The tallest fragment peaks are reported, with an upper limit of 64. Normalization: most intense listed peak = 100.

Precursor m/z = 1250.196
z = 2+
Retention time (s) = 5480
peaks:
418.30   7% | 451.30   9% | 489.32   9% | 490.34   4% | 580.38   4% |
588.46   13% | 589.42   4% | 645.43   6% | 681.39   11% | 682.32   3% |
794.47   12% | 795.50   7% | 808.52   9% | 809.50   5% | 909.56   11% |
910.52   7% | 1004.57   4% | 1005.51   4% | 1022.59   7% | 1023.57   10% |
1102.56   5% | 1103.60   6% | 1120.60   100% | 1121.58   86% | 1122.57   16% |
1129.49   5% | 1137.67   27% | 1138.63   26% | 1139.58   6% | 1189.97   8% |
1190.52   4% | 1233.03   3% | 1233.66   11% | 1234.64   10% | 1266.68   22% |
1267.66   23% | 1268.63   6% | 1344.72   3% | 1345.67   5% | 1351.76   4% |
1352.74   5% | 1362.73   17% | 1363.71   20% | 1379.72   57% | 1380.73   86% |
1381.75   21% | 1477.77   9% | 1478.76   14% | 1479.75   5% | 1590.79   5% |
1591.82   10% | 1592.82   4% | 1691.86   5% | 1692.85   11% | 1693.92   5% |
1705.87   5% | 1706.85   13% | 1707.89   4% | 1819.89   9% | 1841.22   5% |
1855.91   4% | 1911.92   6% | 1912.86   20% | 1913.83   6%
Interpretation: [TMTpro]-LAVGYTLDEIPNDITEK[TMTpro] (prob. 0.99)
Modifications: a TMTpro tag on the N-terminus and a TMTpro tag on K17; Formula: C100[13C]14H185N21[15N]4O36; From protein: Carbamoyl phosphate synthase large chain (carB, A0A291Q485); Order taken from the database: T6-L7, N12-D13
Annotated peaks: [(418.30, "b1"), (451.30, "y1"), (489.32, "b2"), (490.34, "b2 isotope"), (580.38, "y2"), (588.46, "b3"), (589.42, "b3 isotope"), (645.43, "b4"), (681.39, "y3"), (682.32, "y3 isotope"), (794.47, "y4"), (795.50, "y4 isotope"), (808.52, "b5"), (809.50, "b5 isotope"), (909.56, "y5 or b6"), (1004.57, "b7-H2O"), (1005.51, "y6-H2O"), (1022.59, "b7"), (1023.57, "y6"), (1102.56, "y7-H2O"), (1103.60, "y7-NH3"), (1120.60, "y7"), (1121.58, "y7 isotope"), (1137.67, "b8"), (1233.66, "y8"), (1234.64, "y8 isotope"), (1266.68, "b9"), (1344.72, "y9-H2O"), (1345.67, "y9-NH3"), (1351.76, "a10"), (1362.73, "y9"), (1379.72, "b10"), (1477.77, "y10"), (1691.86, "y12"), (1705.87, "b13"), (1911.92, "y14")]

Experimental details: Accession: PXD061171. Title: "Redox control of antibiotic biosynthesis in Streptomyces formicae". Sample source (organism): Streptomyces formicae. Sample conditions: material: whole-cell biomass; medium: SFM agar; time: 5 days growth. The protease used was trypsin. The instrument in this experiment was Orbitrap Eclipse; ions were fragmented by CID. The fragment scans are low resolution (about ±0.5 m/z).